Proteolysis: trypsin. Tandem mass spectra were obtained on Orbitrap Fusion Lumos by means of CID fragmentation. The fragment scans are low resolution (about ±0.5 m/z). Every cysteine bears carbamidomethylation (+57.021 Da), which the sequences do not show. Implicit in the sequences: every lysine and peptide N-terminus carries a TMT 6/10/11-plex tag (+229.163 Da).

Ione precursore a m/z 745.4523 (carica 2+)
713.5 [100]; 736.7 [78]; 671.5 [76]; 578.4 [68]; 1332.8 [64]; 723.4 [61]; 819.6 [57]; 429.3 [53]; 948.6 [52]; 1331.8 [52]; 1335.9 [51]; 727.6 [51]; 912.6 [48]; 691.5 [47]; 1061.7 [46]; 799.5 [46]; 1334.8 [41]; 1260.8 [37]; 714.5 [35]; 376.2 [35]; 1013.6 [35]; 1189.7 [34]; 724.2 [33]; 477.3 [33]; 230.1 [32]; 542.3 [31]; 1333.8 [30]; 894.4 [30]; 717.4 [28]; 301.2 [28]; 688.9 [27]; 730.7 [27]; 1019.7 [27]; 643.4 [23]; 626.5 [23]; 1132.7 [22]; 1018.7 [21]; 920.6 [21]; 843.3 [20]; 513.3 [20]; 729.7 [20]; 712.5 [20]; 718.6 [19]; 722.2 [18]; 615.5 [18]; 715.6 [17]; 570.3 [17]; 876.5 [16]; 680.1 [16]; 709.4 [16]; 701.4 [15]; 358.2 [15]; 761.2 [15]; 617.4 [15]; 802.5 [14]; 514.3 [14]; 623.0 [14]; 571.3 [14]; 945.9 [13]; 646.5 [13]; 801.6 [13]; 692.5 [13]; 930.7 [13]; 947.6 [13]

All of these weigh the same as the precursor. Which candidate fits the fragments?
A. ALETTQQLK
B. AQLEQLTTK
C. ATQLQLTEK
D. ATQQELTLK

AQLEQLTTK (B). Matched b and y ion counts: 5 for A, 15 for B, 4 for C and 3 for D.

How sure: 99%
What each peak is:
b1	301.2
y1-H2O	358.2
y1	376.2
b2	429.3
y2	477.3
b3	542.3
y3	578.4
a4	643.4
b4	671.5
y4	691.5
y4 isotope	692.5
parent-H2O^2+	736.7
b5	799.5
y5-H2O	801.6
y5-NH3	802.5
y5	819.6
b6	912.6
y6-H2O	930.7
y6	948.6
b7	1013.6
y7	1061.7
y8	1189.7